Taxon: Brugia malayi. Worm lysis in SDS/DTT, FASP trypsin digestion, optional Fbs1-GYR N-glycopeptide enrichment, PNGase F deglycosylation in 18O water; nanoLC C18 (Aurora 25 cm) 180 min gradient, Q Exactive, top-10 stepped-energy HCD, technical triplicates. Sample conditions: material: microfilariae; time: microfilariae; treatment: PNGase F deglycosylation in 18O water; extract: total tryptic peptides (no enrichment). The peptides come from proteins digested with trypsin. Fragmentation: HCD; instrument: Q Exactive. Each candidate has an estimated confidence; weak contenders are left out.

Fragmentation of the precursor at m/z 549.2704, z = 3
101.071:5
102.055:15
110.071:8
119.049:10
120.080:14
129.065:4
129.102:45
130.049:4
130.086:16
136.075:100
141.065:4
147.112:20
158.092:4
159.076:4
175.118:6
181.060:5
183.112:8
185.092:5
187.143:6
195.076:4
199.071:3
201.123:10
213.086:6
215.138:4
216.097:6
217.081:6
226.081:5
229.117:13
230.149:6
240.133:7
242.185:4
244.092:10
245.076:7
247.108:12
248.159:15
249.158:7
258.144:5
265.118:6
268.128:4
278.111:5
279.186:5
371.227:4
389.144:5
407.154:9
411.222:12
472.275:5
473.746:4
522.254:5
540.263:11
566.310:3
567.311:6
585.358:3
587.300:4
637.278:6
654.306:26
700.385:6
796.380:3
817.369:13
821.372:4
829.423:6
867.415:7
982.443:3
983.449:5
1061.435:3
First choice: LKETLDEYNEYTK 99%
Chemical formula: C73H112N16O27 | Mass error: +0.7 ppm | Share of listed intensity explained: 75% | Bonds covered: 11 of 12 | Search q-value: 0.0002 | Measured neutral mass: 1644.789 Da
Marked peaks: 147.11 [y(1)]; 248.16 [y(2)]; 411.22 [y(3)]; 540.26 [y(4)]; 654.31 [y(5)]; 817.37 [y(6)]; 1061.44 [y(8)]; 242.19 [b(2)]; 371.23 [b(3)]; 472.28 [b(4)]; 585.36 [b(5)]; 700.39 [b(6)]; 829.42 [b(7)]; 129.10 [y(1)-H2O]; 130.09 [y(1)-NH3]; 230.15 [y(2)-H2O]; 522.25 [y(4)-H2O]; 637.28 [y(5)-NH3]; 187.14 [int(TL-CO)]; 201.12 [int(LD-CO)]; 215.14 [int(TL)]; 216.10 [int(NE-CO)]; 217.08 [int(DE-CO)]; 226.08 [int(NE-H2O)]; 229.12 [int(LD)]; 240.13 [int(KE-H2O)]; 244.09 [int(NE)]; 245.08 [int(DE)]; 247.11 [int(YT-H2O)]; 258.14 [int(KE)]; 265.12 [int(YT)]; 278.11 [int(YN)]; 389.14 [int(EYN-H2O)]; 407.15 [int(EYN)]; 102.06 [imm(E)]; 136.08 [imm(Y)]